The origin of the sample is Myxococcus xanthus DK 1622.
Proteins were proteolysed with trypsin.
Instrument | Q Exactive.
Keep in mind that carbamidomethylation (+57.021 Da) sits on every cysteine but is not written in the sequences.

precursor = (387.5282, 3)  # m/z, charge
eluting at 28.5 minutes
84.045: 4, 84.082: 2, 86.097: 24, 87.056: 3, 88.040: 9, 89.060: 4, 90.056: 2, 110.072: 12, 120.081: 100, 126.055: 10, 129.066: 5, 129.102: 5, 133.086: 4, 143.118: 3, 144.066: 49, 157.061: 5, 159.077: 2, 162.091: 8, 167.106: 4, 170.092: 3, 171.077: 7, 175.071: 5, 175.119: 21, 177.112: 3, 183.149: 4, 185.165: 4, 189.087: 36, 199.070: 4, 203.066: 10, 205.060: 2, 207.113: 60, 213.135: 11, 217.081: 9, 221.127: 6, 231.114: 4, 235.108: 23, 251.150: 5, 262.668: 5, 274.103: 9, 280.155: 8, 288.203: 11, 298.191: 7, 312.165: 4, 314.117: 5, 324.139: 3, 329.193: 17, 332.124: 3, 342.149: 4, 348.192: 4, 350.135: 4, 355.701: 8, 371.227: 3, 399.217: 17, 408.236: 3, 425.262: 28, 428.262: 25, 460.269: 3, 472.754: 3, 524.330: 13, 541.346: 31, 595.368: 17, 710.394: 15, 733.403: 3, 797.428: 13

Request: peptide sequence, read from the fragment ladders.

Neutral mass 1159.563 Da (precursor m/z 387.5282, 3+).

The y ladder begins at 19.018 (water plus a proton) and is read from the C-terminus:
y1 175.119: +156.101 = R
y2 288.203: +113.084 = L/I
y3 425.262: +137.059 = H
y4 524.330: +99.068 = V
y5 595.368: +71.038 = A
y6 710.394: +115.026 = D
y7 797.428: +87.034 = S
Gap between the last y ion and the whole peptide (MH+): 363.14 = a gap that this step does not resolve

So far the sequence reads [363.14]SDAVHLR, with masses in place of the unread parts. Leu and Ile weigh the same, so both are written L.

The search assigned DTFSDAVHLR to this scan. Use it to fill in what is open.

363.14 = DTF (calculated 363.143)
Total: 1159.562 Da calculated, 1159.563 Da from the precursor.

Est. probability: 0.99
Peak assignments: immonium F = 120.081; a(2) = 189.087; y(3) = 425.262; immonium L/I = 86.097; y(1) = 175.119; y(5) = 595.368; y(7)++ = 399.217; y(6) = 710.394; y(4) = 524.330; y(7) = 797.428; immonium H = 110.072; y(3)++ = 213.135; y(2) = 288.203; SD internal = 203.066; b(2) = 217.081; SDA internal = 274.103; a(1) = 88.040; y(6)++ = 355.701; y(5)++ = 298.191; SD-CO internal = 175.071; y(4)++ = 262.668; HL internal = 251.150; b(2)-H2O = 199.070; FSD internal = 350.135; y(3)-NH3 = 408.236; FSD-H2O internal = 332.124; y(8)++ = 472.754
Probable second peptide in the scan: SFLVGPR/2 at m/z 388.23, with b(2) = 235.108; y(3) = 329.193; b(3) = 348.192; y(4) = 428.262; y(5) = 541.346